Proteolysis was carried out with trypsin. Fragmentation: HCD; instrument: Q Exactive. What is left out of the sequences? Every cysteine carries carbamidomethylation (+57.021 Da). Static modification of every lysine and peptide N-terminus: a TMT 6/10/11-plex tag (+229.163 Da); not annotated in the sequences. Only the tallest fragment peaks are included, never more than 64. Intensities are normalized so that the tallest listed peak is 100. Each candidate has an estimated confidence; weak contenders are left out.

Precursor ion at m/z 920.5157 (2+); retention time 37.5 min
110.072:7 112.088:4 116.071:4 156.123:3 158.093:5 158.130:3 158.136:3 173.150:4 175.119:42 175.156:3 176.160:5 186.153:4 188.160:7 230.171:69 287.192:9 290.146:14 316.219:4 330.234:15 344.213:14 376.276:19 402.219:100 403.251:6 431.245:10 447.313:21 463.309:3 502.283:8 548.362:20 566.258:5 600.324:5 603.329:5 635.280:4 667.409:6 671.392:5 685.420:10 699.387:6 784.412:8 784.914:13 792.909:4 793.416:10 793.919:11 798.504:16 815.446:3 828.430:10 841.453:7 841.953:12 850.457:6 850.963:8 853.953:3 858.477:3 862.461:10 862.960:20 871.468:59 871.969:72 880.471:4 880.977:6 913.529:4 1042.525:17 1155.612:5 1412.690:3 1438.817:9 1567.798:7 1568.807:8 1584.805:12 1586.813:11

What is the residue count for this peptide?
13 residues long.

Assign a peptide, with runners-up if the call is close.
GN[Deamidated]PTVEVDLHTAK - 0.99

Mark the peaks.
immonium H (110.072) | whole tag (230.171) | b1 (287.192) | y1 (376.276) | b2 (402.219) | y2 (447.313) | y3 (548.362) | b4 (600.324) | y4-H2O (667.409) | a5 (671.392) | y4 (685.420) | b5 (699.387) | y5 (798.504) | b6 (828.430) | y6 (913.529) | b8 (1042.525) | b9 (1155.612) | y11 (1438.817)

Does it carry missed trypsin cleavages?
Missed cleavages: none.

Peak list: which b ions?
b1, b2, b4, b5, b6, b8 and b9.

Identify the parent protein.
Beta-enolase (Eno3, P21550), residues 16 to 28.